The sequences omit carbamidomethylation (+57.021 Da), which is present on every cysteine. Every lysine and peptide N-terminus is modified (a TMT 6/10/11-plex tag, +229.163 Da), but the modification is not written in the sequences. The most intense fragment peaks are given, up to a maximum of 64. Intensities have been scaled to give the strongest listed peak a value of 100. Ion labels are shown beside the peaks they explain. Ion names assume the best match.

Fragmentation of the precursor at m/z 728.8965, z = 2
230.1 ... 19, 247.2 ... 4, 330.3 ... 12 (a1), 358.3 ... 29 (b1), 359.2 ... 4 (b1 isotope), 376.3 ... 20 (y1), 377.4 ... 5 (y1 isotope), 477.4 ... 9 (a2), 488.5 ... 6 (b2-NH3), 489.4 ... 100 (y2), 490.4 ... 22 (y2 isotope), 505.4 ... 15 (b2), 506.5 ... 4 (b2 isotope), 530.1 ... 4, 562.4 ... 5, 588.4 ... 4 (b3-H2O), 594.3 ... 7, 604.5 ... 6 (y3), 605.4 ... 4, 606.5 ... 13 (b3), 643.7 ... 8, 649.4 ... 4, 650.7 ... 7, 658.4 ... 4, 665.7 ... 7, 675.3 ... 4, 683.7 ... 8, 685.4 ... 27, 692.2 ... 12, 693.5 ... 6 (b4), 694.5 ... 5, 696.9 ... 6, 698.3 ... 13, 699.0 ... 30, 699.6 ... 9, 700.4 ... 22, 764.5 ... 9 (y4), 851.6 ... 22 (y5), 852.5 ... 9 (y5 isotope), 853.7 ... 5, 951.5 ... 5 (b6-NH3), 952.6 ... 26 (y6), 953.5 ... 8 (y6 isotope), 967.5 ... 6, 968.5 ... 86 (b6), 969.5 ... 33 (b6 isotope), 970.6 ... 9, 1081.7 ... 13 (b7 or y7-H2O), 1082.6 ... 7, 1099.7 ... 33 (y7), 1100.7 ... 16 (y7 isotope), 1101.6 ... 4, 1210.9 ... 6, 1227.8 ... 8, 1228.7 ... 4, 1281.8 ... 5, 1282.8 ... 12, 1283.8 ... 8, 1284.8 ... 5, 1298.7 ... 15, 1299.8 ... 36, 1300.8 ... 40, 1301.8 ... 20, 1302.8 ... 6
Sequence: QFTSCDLK
Confidence: very strong
Could also be: none found
Modifications: only the fixed ones
Molecular formula: C58[13C]8H107N13[15N]2O19S
Calculated monoisotopic mass: 1455.7797 Da
Mass error: -0.9 ppm
Matched intensity: 56%
Protein match: Uncharacterized protein (PECAL_6P08700, A0A8J2X4P5)
Location: 138-145
Species: Pelagomonas calceolata
Measured neutral mass: 1455.778 Da
Residues whose order the peaks leave open: none

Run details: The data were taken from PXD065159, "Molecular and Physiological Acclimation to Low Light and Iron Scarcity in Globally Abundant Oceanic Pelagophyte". Origin (species): Pelagomonas calceolata. Recorded for this sample: strain: CCMP1756; material: cells; medium: Aquil synthetic seawater; mixed conditions: iron replete, deplete and resupply at high and low light, day and night, plus pooled reference; fraction: 10. The peptides result from digestion with trypsin. Mass spectrometer LTQ Orbitrap Velos, fragmentation CID. Low-resolution MS/MS; allow 0.5 m/z on fragment masses.